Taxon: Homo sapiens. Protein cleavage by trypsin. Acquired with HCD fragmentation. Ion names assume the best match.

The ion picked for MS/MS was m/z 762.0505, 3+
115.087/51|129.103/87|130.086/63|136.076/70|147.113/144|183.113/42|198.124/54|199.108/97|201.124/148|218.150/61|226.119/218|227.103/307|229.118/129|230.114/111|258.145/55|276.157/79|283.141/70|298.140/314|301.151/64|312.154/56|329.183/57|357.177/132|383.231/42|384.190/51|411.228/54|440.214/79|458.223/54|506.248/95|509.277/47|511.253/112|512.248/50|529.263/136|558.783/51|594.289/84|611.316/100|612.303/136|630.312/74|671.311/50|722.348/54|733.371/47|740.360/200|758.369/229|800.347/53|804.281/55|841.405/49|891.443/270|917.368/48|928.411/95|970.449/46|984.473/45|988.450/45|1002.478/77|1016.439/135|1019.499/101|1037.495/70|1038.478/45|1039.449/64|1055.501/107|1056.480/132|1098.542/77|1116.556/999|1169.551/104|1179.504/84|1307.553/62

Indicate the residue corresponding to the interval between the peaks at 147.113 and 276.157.
The gap comes to 129.044. The residue that fits is glutamate (E), residue mass 129.043.

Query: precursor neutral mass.
It is 2283.130 Da, since (m/z − 1.00728) × 3 gives that value.

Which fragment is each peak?
129.103 (y1-H2O) | 130.086 (y1-NH3) | 147.113 (y1) | 198.124 (QP-CO internal) | 199.108 (PE-CO internal) | 201.124 (a2) | 226.119 (QP internal) | 227.103 (PE internal) | 229.118 (b2) | 230.114 (TQ internal) | 258.145 (y2-H2O) | 276.157 (y2) | 283.141 (PQG internal) | 298.140 (PEA internal) | 301.151 (TQA internal) | 312.154 (b3-H2O) | 329.183 (VTQ internal) | 384.190 (PQGT internal) | 411.228 (PEAI internal) | 440.214 (b4-H2O) | 458.223 (b4) | 506.248 (y4) | 511.253 (b5-H2O) | 529.263 (b5) | 558.783 (y10++) | 611.316 (PQGTNI internal) | 612.303 (b6-H2O) | 630.312 (b6) | 733.371 (y6) | 740.360 (b7-H2O) | 758.369 (b7) | 891.443 (y8) | 984.473 (b9) | 1002.478 (y9-NH3) | 1019.499 (y9) | 1037.495 (b10-H2O) | 1038.478 (b10-NH3) | 1055.501 (b10) | 1098.542 (y10-H2O) | 1116.556 (y10)

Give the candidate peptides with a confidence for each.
{"EVTQATQPEAIPQGTNITEEK": 0.99}

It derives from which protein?
BCL-6 corepressor (BCOR, Q6W2J9), residues 1236 to 1256.

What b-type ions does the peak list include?
b2, b4, b5, b6, b7, b9 and b10.